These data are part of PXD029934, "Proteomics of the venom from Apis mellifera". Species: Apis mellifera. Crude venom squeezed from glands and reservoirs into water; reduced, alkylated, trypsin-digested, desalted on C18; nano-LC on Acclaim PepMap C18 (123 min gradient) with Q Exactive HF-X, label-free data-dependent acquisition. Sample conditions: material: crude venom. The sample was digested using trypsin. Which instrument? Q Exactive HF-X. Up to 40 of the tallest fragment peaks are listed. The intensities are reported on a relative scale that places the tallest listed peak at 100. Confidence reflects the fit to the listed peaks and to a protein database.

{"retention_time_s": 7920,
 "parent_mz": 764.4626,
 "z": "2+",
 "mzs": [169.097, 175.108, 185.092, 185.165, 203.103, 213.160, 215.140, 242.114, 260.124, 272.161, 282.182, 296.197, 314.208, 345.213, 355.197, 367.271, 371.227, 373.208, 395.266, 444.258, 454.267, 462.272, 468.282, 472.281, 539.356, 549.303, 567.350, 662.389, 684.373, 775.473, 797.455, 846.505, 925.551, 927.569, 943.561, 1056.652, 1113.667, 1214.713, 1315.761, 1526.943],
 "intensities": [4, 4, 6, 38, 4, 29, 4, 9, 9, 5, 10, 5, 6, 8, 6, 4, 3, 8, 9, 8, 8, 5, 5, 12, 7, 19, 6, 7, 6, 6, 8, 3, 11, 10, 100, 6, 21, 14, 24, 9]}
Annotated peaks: 462.272 [y3], 549.303 [y4], 662.389 [y5], 775.473 [y6], 846.505 [y7], 943.561 [y8], 1056.652 [y9], 1113.667 [y10], 1214.713 [y11], 1315.761 [y12], 213.160 [b2], 314.208 [b3], 472.281 [b5], 444.258 [y3-H2O], 925.551 [y8-H2O], 296.197 [b3-H2O], 454.267 [b5-H2O], 567.350 [b6-H2O], 185.165 [a2], 169.097 [internal PA], 175.108 [internal TT-CO], 185.092 [internal TT-H2O], 203.103 [internal TT], 215.140 [internal LT], 242.114 [internal TTG-H2O], 260.124 [internal TTG], 272.161 [internal TGL], 282.182 [internal LPA], 373.208 [internal LTTG], 395.266 [internal LPAL], 684.373 [internal PALISW(ox)]
Leading candidate: VLTTGLPALISW(ox)IK [moderate]
Precursor neutral mass: 1526.911 Da